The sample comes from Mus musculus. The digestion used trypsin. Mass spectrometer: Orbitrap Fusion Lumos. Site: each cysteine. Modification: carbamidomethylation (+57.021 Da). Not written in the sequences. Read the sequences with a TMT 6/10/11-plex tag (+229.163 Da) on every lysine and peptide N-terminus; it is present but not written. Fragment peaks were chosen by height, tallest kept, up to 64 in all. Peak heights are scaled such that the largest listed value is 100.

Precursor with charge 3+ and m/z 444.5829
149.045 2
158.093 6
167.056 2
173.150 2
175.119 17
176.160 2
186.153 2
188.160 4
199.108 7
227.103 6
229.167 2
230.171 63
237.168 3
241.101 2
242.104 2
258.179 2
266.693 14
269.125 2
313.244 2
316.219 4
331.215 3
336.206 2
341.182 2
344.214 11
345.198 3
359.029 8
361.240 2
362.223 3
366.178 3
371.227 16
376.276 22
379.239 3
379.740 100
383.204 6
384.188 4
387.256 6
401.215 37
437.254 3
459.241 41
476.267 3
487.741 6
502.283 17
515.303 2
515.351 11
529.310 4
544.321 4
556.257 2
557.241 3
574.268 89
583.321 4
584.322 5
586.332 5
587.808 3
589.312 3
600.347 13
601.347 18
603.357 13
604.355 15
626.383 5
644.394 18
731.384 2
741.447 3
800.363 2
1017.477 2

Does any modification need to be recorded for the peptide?
None to report.

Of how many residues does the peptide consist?
7 residues long.

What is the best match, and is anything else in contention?
1. NDDPERK, 0.99

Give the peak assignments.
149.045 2 ?
158.093 6 ?
167.056 2 ?
173.150 2 ?
175.119 17 ?
176.160 2 ?
186.153 2 ?
188.160 4 ?
199.108 7 int(PE-CO)
227.103 6 int(PE)
229.167 2 ?
230.171 63 whole tag
237.168 3 ?
241.101 2 ?
242.104 2 ?
258.179 2 y2-NH3++
266.693 14 y2++
269.125 2 ?
313.244 2 ?
316.219 4 a1+
331.215 3 y3++
336.206 2 ?
341.182 2 ?
344.214 11 b1+
345.198 3 ?
359.029 8 ?
361.240 2 ?
362.223 3 ?
366.178 3 ?
371.227 16 y4-NH3++
376.276 22 y1+
379.239 3 ?
379.740 100 y4++
383.204 6 int(PER)
384.188 4 ?
387.256 6 ?
401.215 37 ?
437.254 3 y5++
459.241 41 b2+
476.267 3 ?
487.741 6 ?
502.283 17 ?
515.303 2 ?
515.351 11 y2-NH3+
529.310 4 ?
544.321 4 ?
556.257 2 b3-H2O+
557.241 3 b3-NH3+
574.268 89 b3+
583.321 4 ?
584.322 5 ?
586.332 5 ?
587.808 3 ?
589.312 3 ?
600.347 13 ?
601.347 18 ?
603.357 13 ?
604.355 15 ?
626.383 5 ?
644.394 18 y3-NH3+
731.384 2 ?
741.447 3 y4-NH3+
800.363 2 b5+
1017.477 2 ?

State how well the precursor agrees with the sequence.
From the calculated m/z, 444.5822, an error of +1.6 ppm follows.